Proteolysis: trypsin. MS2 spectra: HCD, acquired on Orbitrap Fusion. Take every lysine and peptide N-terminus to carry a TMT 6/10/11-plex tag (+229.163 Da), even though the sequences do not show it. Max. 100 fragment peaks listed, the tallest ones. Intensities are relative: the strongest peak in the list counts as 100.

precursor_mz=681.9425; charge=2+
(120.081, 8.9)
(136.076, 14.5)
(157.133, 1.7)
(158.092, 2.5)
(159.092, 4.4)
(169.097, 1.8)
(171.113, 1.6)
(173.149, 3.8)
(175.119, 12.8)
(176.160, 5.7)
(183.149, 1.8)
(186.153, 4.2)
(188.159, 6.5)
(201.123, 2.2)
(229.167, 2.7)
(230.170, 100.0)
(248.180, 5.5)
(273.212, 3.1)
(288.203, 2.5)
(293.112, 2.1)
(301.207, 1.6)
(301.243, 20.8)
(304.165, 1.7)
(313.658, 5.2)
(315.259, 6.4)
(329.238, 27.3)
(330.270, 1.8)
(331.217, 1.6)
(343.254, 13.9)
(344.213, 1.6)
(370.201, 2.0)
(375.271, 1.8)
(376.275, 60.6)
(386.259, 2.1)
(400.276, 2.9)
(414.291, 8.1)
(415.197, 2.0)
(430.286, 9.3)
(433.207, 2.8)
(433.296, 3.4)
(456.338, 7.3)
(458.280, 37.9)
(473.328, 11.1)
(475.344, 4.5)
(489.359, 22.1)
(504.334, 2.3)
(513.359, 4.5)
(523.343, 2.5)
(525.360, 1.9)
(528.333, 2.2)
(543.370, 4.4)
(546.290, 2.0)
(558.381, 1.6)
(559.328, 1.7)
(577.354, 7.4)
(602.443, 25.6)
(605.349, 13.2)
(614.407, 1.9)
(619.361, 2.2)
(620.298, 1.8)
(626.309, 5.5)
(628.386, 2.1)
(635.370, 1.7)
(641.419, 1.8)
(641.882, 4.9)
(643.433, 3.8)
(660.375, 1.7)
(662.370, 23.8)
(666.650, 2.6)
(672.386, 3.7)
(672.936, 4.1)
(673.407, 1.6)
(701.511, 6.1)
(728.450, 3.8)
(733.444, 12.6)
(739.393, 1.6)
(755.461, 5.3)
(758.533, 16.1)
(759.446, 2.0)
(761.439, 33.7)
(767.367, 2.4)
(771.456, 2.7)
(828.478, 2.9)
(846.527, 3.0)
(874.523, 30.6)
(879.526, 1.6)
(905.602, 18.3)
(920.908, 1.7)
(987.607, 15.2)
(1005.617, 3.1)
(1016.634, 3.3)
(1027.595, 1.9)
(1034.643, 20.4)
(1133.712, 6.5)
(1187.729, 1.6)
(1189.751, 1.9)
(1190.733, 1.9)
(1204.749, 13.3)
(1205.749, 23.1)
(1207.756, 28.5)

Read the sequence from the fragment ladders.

Precursor neutral mass is 1361.870 Da (m/z 681.9425, charge state 2+).

Start at 19.018 (water plus a proton) and follow the y series from the C-terminus:
y1 376.275: +357.257 = K(+229.16)
y2 489.359: +113.084 = L/I
y3 602.443: +113.084 = L/I
y4 701.511: +99.068 = V
y5 758.533: +57.022 = G
y6 905.602: +147.069 = F
y7 1034.643: +129.041 = E
From the final y ion to the full peptide (MH+): 328.23 = V with the terminal +229.16

b series from the N-terminal end, starting value H+ (1.007):
b1 329.238: +328.231 = V with the terminal +229.16
b2 458.280: +129.042 = E
b3 605.349: +147.069 = F
b4 662.370: +57.021 = G
b5 761.439: +99.069 = V
b6 874.523: +113.084 = L/I
b7 987.607: +113.084 = L/I
Taking water and the last b ion from MH+ leaves 357.26 = K(+229.16)

The matched peptide is VEFGVLIK, calculated mass 1361.869 Da. The mass differences alone cannot distinguish L from I.

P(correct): 0.99
Peaks accounted for: {"y1": 376.275, "y2": 489.359, "y3": 602.443, "y4": 701.511, "y5": 758.533, "y6": 905.602, "y7": 1034.643, "b1": 329.238, "b2": 458.280, "b3": 605.349, "b4": 662.370, "b5": 761.439, "b6": 874.523, "b7": 987.607, "y7-H2O": 1016.634, "a1": 301.243, "a2": 430.286, "a3": 577.354, "a5": 733.444, "a6": 846.527, "precursor-H2O²⁺": 672.936, "int. FGV": 304.165, "int. EFGV": 433.207, "imm(F)": 120.081, "tag ion": 230.170}
Probable second peptide in the scan: LVATNIADPAAAAAWK, charge 3, m/z 681.07; its peaks: b3 513.359, b4 614.407, b5 728.450, b8 1027.595